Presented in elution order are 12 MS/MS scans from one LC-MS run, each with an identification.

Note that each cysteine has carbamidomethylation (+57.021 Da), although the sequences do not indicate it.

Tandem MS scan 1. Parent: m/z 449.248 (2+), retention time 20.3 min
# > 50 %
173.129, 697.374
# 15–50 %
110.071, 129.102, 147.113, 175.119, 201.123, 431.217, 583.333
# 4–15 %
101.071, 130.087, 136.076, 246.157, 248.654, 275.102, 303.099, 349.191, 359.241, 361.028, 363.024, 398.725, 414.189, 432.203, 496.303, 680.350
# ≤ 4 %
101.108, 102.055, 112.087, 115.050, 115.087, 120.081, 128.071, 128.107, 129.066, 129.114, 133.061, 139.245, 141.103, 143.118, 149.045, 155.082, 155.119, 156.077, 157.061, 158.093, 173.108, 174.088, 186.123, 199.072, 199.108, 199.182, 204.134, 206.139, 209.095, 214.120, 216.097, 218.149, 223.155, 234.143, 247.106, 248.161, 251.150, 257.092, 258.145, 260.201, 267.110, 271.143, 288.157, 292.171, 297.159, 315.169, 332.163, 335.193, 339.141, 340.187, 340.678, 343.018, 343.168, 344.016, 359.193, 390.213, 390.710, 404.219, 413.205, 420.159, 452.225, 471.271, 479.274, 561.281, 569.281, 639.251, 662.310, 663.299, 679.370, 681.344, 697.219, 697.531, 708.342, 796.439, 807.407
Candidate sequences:
#1 TVNSHLAR (0.99)
Modifications: none
Elemental formula: C37H64N14O12
Calculated monoisotopic mass: 896.4828 Da
Matched intensity: 56%
Backbone bonds with an ion: 7 of 7
Stretches of unproven order: none
Annotated peaks: 110.071 H immonium | 112.087 R-NH3 immonium | 129.114 R immonium | 158.093 y1-NH3 | 173.129 a2 | 175.119 y1 | 186.123 int. VN-CO | 201.123 b2 | 214.120 int. VN | 223.155 int. HL-CO | 246.157 y2 | 248.654 y4²⁺ | 251.150 int. HL | 292.171 y5²⁺ | 297.159 b3-H2O | 315.169 b3 | 339.141 int. NSH | 340.187 y6-H2O²⁺ | 340.678 y6-NH3²⁺ | 349.191 y6²⁺ | 359.241 y3 | 390.213 y7-NH3²⁺ | 398.725 y7²⁺ | 452.225 int. NSHL | 479.274 y4-NH3 | 496.303 y4 | 583.333 y5 | 679.370 y6-H2O | 680.350 y6-NH3 | 697.374 y6 | 796.439 y7

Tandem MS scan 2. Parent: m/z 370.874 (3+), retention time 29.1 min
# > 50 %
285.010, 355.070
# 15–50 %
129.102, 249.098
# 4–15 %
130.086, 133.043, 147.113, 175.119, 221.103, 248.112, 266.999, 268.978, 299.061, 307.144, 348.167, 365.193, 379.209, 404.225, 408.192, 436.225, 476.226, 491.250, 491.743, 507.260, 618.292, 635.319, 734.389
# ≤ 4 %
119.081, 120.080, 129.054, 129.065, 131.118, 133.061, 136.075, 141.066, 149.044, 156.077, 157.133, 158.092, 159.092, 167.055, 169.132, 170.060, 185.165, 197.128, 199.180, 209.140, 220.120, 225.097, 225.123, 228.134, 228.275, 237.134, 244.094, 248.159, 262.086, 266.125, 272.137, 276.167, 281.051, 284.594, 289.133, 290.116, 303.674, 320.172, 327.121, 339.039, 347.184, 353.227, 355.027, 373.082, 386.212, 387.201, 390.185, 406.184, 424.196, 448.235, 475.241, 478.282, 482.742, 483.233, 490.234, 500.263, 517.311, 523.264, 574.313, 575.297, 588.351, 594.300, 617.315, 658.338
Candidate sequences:
#1 AGHSAVAIQTR (0.90)
Modifications: none
Elemental formula: C46H79N17O15
Calculated monoisotopic mass: 1109.5942 Da
Matched intensity: 11%
Backbone bonds with an ion: 8 of 10
Stretches of unproven order: A1-G2, S4-A5
Annotated peaks: 129.065 b2 | 158.092 y1-NH3 | 175.119 y1 | 248.112 b3-H2O | 266.125 b3 | 276.167 y2 | 365.193 precursor-NH3³⁺ | 386.212 y3-H2O | 387.201 y3-NH3 | 404.225 y3 | 406.184 b5-H2O | 424.196 b5 | 517.311 y4 | 523.264 b6 | 588.351 y5 | 594.300 b7
Probable second peptide in the scan: IQHVQVTCK, charge 3, m/z 371.53; its peaks: 147.113 y1 | 307.144 y2 | 379.209 b3 | 408.192 y3 | 507.260 y4 | 635.319 y5 | 734.389 y6

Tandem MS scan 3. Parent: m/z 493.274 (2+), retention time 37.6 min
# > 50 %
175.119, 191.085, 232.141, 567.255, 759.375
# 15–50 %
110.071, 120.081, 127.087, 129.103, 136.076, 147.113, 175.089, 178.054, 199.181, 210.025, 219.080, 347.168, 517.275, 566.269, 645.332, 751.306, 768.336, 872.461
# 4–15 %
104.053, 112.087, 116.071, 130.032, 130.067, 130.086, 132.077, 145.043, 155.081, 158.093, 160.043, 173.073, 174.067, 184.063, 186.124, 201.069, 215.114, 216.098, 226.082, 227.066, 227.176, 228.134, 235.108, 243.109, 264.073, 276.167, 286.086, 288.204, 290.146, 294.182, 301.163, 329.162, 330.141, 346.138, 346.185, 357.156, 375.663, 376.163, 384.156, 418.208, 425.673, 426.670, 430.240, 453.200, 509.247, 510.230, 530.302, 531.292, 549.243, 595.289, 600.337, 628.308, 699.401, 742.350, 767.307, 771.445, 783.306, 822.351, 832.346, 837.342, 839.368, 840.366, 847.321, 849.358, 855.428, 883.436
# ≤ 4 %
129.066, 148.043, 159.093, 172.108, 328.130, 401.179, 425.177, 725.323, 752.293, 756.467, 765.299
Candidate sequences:
#1 ILNQVQDR (0.99)
Modifications: none
Elemental formula: C41H72N14O14
Calculated monoisotopic mass: 984.5352 Da
Matched intensity: 24%
Backbone bonds with an ion: 7 of 7
Stretches of unproven order: none
Annotated peaks: 112.087 R-NH3 immonium | 158.093 y1-NH3 | 175.119 y1 | 199.181 a2 | 227.176 b2 | 290.146 y2 | 401.179 y3-NH3 | 418.208 y3 | 517.275 y4 | 628.308 y5-NH3 | 645.332 y5 | 742.350 y6-NH3 | 759.375 y6 | 855.428 y7-NH3 | 872.461 y7

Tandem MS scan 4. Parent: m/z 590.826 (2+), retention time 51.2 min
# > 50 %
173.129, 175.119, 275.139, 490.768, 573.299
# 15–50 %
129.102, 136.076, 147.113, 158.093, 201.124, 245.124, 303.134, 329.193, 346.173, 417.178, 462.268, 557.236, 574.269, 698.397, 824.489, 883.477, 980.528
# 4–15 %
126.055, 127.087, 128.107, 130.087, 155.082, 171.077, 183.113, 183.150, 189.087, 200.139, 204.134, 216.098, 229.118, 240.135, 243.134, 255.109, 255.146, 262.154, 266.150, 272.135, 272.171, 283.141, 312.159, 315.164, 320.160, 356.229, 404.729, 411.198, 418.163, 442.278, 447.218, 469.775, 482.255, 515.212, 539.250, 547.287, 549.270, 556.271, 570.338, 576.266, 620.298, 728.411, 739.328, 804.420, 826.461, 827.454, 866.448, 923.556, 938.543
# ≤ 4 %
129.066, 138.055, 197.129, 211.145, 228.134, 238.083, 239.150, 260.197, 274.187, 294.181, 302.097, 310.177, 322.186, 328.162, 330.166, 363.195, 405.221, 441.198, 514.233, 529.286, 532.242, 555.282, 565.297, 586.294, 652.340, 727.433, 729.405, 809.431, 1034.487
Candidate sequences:
#1 SLPGQQQLGPR (0.99)
Modifications: none
Elemental formula: C50H85N17O16
Calculated monoisotopic mass: 1179.6360 Da
Matched intensity: 39%
Backbone bonds with an ion: 9 of 10
Stretches of unproven order: S1-L2
Annotated peaks: 158.093 y1-NH3 | 173.129 a2 | 175.119 y1 | 183.113 b2-H2O | 201.124 b2 | 255.146 y2-NH3 | 272.171 y2 | 283.141 int. PGQ | 329.193 y3 | 405.221 y7-NH3²⁺ | 411.198 int. PGQQ | 442.278 y4 | 482.255 y9-NH3²⁺ | 490.768 y9²⁺ | 570.338 y5 | 652.340 int. PGQQQL | 698.397 y6 | 809.431 y7-NH3 | 826.461 y7 | 866.448 y8-NH3 | 883.477 y8 | 980.528 y9

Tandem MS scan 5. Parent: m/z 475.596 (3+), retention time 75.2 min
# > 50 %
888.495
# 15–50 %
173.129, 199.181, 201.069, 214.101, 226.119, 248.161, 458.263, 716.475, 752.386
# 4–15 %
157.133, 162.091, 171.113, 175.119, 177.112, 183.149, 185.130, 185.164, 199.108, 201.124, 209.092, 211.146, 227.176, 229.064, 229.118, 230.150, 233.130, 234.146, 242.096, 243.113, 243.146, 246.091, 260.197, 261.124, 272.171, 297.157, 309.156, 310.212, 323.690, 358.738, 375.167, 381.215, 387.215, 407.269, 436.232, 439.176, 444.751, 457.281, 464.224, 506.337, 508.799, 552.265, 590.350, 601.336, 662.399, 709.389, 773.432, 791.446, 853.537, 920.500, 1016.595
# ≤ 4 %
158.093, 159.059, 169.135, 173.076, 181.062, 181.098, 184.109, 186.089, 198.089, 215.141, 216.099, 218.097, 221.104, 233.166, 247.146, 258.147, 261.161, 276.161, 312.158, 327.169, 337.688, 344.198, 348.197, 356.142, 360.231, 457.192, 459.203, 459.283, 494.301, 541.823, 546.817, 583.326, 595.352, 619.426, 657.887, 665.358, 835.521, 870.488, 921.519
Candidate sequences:
#1 MNPTQHPIVFLK (0.90)
Modifications: none
Elemental formula: C66H105N17O16S
Calculated monoisotopic mass: 1423.7646 Da
Matched intensity: 13%
Backbone bonds with an ion: 8 of 11
Stretches of unproven order: M1-N2, T4-Q5, L11-K12
Annotated peaks: 218.097 a2 | 229.064 b2-NH3 | 246.091 b2 | 260.197 y2 | 310.212 y5²⁺ | 358.738 y6²⁺ | 407.269 y3 | 506.337 y4 | 541.823 y9²⁺ | 590.350 y10²⁺ | 619.426 y5 | 716.475 y6 | 853.537 y7

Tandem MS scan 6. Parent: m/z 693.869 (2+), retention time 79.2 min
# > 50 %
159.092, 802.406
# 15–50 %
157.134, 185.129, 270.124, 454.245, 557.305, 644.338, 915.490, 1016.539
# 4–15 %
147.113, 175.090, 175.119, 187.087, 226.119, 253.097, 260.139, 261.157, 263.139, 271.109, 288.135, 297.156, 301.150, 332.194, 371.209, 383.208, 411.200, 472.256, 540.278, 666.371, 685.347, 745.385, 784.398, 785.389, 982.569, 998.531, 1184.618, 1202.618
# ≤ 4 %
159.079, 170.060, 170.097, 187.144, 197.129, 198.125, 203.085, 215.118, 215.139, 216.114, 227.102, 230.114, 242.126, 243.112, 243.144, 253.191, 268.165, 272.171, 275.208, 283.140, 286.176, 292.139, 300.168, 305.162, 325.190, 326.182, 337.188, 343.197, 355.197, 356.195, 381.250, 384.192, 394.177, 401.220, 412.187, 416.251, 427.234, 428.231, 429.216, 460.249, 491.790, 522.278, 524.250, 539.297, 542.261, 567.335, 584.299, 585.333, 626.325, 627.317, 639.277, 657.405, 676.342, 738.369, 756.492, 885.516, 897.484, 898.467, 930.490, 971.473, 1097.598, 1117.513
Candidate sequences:
#1 AIWTLGTSPQANK (0.90)
Modifications: none
Elemental formula: C62H99N17O19
Calculated monoisotopic mass: 1385.7303 Da
Matched intensity: 73%
Backbone bonds with an ion: 11 of 12
Stretches of unproven order: A1-I2
Annotated peaks: 147.113 y1 | 157.134 a2 | 159.092 W immonium | 185.129 b2 | 187.144 int. TL-CO | 197.129 int. TL-H2O | 198.125 int. PQ-CO | 215.139 int. TL | 226.119 int. PQ | 243.144 y2-H2O | 260.139 int. WT-CO | 261.157 y2 | 270.124 int. WT-H2O | 288.135 int. WT | 297.156 int. PQA | 332.194 y3 | 371.209 b3 | 383.208 int. IWT-H2O | 401.220 int. IWT | 411.200 int. PQAN | 454.245 b4-H2O | 460.249 y4 | 472.256 b4 | 540.278 y5-NH3 | 557.305 y5 | 567.335 b5-H2O | 626.325 y6-H2O | 627.317 y6-NH3 | 644.338 y6 | 745.385 y7 | 784.398 y8-H2O | 802.406 y8 | 897.484 y9-H2O | 898.467 y9-NH3 | 915.490 y9 | 998.531 y10-H2O | 1016.539 y10 | 1184.618 y11-H2O | 1202.618 y11
Probable second peptide in the scan: AMSDPEVQQILR, charge 2, m/z 693.86; its peaks: 175.119 y1 | 203.085 b2 | 657.405 y5 | 885.516 y7 | 982.569 y8 | 1097.598 y9

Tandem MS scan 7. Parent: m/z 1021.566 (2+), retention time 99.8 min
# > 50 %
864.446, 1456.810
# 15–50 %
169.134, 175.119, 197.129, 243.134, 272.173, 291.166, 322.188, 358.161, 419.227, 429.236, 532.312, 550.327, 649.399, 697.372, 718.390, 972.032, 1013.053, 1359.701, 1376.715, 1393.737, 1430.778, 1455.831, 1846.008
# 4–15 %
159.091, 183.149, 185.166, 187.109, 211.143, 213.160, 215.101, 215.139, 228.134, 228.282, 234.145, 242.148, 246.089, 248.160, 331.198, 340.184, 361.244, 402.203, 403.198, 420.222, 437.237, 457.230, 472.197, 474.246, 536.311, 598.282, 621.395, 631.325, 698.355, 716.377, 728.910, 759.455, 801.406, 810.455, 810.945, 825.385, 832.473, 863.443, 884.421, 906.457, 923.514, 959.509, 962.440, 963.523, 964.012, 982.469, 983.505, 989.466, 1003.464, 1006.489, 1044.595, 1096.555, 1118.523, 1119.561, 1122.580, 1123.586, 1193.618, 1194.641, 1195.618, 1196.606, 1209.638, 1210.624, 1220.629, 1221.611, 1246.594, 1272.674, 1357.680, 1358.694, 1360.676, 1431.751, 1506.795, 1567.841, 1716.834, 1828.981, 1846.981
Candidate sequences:
#1 VPPELIPALENCLPARPR (0.90)
Modifications: only the fixed ones
Elemental formula: C91H152N26O25S
Calculated monoisotopic mass: 2041.1143 Da
Matched intensity: 27%
Backbone bonds with an ion: 7 of 17
Stretches of unproven order: P3-E4, P7-R16
Annotated peaks: 169.134 a2 | 175.119 y1 | 197.129 b2 | 272.173 y2 | 340.184 int. PEL | 437.237 int. PPEL | 536.311 b5 | 550.327 int. PPELI | 621.395 a6 | 649.399 b6 | 697.372 y12²⁺ | 810.455 y14²⁺ | 923.514 y16²⁺ | 963.523 y17-NH3²⁺ | 972.032 y17²⁺ | 1013.053 precursor-NH3²⁺ | 1376.715 y12-NH3 | 1393.737 y12 | 1828.981 y16-NH3 | 1846.008 y16

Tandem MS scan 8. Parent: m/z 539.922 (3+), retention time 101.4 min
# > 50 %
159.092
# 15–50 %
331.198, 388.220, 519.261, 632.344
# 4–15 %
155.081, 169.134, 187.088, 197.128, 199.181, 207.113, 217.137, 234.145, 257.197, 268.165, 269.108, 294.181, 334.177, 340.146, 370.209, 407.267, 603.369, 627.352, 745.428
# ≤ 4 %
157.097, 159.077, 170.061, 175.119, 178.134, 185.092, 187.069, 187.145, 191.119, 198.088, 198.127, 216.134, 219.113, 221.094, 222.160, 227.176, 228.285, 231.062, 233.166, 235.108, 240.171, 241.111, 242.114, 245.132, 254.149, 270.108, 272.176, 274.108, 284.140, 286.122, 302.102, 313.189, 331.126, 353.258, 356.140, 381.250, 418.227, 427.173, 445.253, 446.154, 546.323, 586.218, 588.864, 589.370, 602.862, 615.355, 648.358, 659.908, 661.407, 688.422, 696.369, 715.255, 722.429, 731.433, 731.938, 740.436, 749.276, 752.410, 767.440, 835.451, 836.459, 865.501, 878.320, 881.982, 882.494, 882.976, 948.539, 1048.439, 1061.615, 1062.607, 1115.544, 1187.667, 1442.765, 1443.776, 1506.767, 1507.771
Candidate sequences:
#1 YAMHMDELGYLFK (0.90)
Modifications: none
Elemental formula: C75H108N16O20S2
Calculated monoisotopic mass: 1616.7367 Da
Matched intensity: 8%
Backbone bonds with an ion: 7 of 12
Stretches of unproven order: Y1-A2, M3-H4, M5-D6, G9-Y10, F12-K13
Annotated peaks: 207.113 a2 | 235.108 b2 | 294.181 y2 | 407.267 y3 | 627.352 y5 | 740.436 y6 | 749.276 b6 | 878.320 b7 | 1115.544 y9
Probable second peptide in the scan: KKPVALLM(+15.99)HGLLGSADDWLLMGPSK, charge 5, m/z 539.50; its peaks: 234.145 y2 | 257.197 b2 | 331.198 y3 | 388.220 y4 | 519.261 y5 | 632.344 y6 | 745.428 y7

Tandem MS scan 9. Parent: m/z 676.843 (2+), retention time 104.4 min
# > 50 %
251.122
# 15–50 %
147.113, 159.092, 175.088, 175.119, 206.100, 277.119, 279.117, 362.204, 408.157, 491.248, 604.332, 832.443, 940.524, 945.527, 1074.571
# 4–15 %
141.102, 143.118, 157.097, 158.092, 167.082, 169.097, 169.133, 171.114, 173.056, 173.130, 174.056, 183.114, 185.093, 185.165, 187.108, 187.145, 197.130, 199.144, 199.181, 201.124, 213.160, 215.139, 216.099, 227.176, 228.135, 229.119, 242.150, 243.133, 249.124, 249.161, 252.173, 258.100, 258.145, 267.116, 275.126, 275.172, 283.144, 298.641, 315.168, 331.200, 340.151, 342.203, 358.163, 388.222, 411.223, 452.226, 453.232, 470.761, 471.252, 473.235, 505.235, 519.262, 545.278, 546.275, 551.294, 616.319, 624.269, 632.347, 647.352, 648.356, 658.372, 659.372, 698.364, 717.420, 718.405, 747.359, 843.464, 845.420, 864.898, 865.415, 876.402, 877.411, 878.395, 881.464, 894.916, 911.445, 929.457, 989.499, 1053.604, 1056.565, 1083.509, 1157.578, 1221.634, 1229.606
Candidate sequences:
#1 MFELDLLESQK (0.99)
Modifications: none
Elemental formula: C60H97N13O20S
Calculated monoisotopic mass: 1351.6694 Da
Matched intensity: 36%
Backbone bonds with an ion: 10 of 10
Stretches of unproven order: none
Annotated peaks: 147.113 y1 | 251.122 a2 | 258.145 y2-NH3 | 275.172 y2 | 279.117 b2 | 340.151 int. ELD-H2O | 342.203 int. LDL | 358.163 int. ELD | 362.204 y3 | 408.157 b3 | 473.235 y4-H2O | 491.248 y4 | 604.332 y5 | 717.420 y6 | 832.443 y7 | 945.527 y8 | 1056.565 y9-H2O | 1074.571 y9 | 1221.634 y10
Probable second peptide in the scan: ISNVQTIIPALEMANQQR, charge 3, m/z 676.03; its peaks: 175.119 y1 | 201.124 b2 | 315.168 b3 | 545.278 y4 | 616.319 y5 | 747.359 y6 | 876.402 y7 | 1157.578 y10

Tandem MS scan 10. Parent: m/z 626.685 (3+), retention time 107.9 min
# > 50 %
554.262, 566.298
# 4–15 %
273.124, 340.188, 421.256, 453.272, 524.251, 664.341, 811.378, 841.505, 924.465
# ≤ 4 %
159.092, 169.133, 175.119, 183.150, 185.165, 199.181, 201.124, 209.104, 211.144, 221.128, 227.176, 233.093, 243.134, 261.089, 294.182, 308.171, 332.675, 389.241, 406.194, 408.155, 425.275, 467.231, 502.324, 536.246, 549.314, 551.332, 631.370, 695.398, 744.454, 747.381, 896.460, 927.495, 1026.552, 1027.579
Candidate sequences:
#1 AHVIQDM(+15.99)LIPIELLEK (0.99)
Modifications: oxidation on M7
Elemental formula: C85H144N20O25S
Calculated monoisotopic mass: 1877.0332 Da
Matched intensity: 17%
Backbone bonds with an ion: 12 of 15
Stretches of unproven order: A1-H2, L14-K16
Annotated peaks: 209.104 b2 | 308.171 b3 | 332.675 b6²⁺ | 389.241 y3 | 406.194 b7²⁺ | 421.256 b4 | 502.324 y4 | 549.314 b5 | 631.370 y5 | 664.341 b6 | 744.454 y6 | 747.381 b7-CH4SO | 811.378 b7 | 841.505 y7 | 924.465 b8

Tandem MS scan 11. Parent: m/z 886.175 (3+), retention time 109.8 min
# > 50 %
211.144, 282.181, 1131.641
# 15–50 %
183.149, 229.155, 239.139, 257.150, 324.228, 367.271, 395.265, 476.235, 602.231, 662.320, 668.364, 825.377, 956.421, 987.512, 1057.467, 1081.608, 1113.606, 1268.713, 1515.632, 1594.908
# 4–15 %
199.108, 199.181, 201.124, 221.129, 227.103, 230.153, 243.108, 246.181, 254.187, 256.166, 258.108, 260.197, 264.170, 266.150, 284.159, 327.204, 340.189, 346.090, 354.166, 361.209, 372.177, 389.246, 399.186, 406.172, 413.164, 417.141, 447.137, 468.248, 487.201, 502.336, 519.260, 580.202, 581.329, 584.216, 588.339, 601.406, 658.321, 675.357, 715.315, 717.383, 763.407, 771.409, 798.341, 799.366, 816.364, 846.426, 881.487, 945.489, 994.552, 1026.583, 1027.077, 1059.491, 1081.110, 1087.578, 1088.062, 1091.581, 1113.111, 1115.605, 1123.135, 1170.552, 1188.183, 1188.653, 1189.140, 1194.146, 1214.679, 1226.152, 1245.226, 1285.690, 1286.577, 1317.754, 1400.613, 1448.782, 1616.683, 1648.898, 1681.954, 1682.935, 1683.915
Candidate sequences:
#1 APLIPIEQLSPTKPLIVEEAQELK (0.99)
Modifications: none
Elemental formula: C122H206N28O37
Calculated monoisotopic mass: 2655.5099 Da
Matched intensity: 34%
Backbone bonds with an ion: 12 of 23
Stretches of unproven order: A1-L3, P5-I6, E7-L9, P11-K13, P14-I16, A20-Q21, L23-K24
Annotated peaks: 254.187 a3 | 260.197 y2 | 264.170 b3-H2O | 282.181 b3 | 324.228 int. PLI | 327.204 int. PTK | 340.189 int. PIE | 367.271 a4 | 389.246 y3 | 395.265 b4 | 468.248 int. PIEQ | 581.329 int. PIEQL | 588.339 y5 | 668.364 int. PIEQLS | 717.383 y6 | 846.426 y7 | 945.489 y8 | 1026.583 y18²⁺ | 1027.077 y18²⁺ 13C | 1123.135 y20-NH3²⁺ | 1131.641 y20²⁺ | 1188.183 y21²⁺ | 1268.713 y11 | 1594.908 y14 | 1681.954 y15

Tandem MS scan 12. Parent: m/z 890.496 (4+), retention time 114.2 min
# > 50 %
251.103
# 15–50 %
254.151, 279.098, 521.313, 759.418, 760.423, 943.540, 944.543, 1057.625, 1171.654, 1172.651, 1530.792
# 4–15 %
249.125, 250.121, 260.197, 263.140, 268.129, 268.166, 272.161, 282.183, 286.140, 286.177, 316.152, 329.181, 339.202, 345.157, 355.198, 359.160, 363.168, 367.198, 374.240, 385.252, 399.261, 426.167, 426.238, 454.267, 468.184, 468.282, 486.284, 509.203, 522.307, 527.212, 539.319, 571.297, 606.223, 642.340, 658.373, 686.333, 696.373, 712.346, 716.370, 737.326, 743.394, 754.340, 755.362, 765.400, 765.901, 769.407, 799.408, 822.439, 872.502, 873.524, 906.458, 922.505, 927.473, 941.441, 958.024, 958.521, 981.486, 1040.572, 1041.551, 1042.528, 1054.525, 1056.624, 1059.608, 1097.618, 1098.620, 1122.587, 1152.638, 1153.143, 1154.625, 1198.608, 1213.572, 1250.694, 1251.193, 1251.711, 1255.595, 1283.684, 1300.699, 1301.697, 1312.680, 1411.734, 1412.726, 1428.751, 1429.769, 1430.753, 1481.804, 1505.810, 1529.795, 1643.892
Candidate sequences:
#1 IVSLDFPTSVPVPQENLIKGLISALQLDTSAHR (0.90)
Modifications: none
Elemental formula: C160H264N42O49
Calculated monoisotopic mass: 3557.9457 Da
Matched intensity: 13%
Backbone bonds with an ion: 8 of 32
Stretches of unproven order: I1-V10, P11-V12, P13-K19, G20-I22, S23-L25, T29-R33
Annotated peaks: 282.183 b3-H2O | 571.297 y5 | 686.333 y6 | 799.408 y7 | 927.473 y8 | 1041.551 b10-H2O | 1152.638 y21²⁺ | 1153.143 y21²⁺ 13C | 1172.651 b22-NH3²⁺ | 1198.608 y11 | 1250.694 y23²⁺ | 1251.193 b24-H2O²⁺ | 1251.711 b24-NH3²⁺ | 1481.804 y14
Probable second peptide in the scan: DYFTNLASLLTQEDIALTHFNLK, charge 3, m/z 889.79; its peaks: 260.197 y2 | 279.098 b2 | 374.240 y3 | 426.167 b3 | 521.313 y4 | 527.212 b4 | 658.373 y5 | 754.340 b6 | 759.418 y6 | 872.502 y7 | 943.540 y8 | 1056.624 y9 | 1171.654 y10 | 1300.699 y11 | 1428.751 y12 | 1529.795 y13

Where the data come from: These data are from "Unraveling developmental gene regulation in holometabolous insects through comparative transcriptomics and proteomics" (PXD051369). Taxonomy: Bombyx mori. Experimental condition: material: whole animal; time: egg, freshly laid (white); stage: egg. Digestion of the proteins employed trypsin. For these measurements the instrument was Orbitrap Exploris 480 and fragmentation was done by HCD.